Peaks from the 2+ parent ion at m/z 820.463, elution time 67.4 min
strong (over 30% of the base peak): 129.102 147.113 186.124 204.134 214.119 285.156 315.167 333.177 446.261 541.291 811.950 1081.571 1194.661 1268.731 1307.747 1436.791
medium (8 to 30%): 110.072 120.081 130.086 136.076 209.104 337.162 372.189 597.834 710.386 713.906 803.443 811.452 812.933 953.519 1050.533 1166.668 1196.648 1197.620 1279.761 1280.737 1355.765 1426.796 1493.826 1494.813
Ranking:
1) NVASPSRIQQIIEGK 99%
Modified residues: none
Molecular formula: C70H122N22O23
Calculated monoisotopic mass: 1638.9053 Da
Intensity explained: 83%
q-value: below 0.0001
Order taken from the database: N1-V2, P5-Q9
Annotation: y1-H2O (129.102), y1-NH3 (130.086), y1 (147.113), a2 (186.124), y2 (204.134), b2 (214.119), b3 (285.156), y3-H2O (315.167), y3 (333.177), b4 (372.189), y4 (446.261), b10++ (541.291), b11++ (597.834), b13-NH3++ (710.386), y13++ (713.906), parent-H2O++ (811.452), parent-NH3++ (811.950), b9 (953.519), b10 (1081.571), a11 (1166.668), b11 (1194.661), y11 (1268.731), b12 (1307.747), y12 (1355.765), y13 (1426.796), b13 (1436.791)

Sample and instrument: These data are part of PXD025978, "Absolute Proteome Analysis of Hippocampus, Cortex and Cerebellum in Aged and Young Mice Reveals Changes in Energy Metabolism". The sample originates from Mus musculus. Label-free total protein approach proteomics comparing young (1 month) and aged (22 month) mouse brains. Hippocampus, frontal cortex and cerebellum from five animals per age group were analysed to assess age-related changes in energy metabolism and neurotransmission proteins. Sample conditions: strain: C57BL/10J; extract: SDS lysate, MED FASP LysC and trypsin digest. The protein sample was treated with trypsin for digestion. MS/MS on Q Exactive HF, fragmentation by HCD.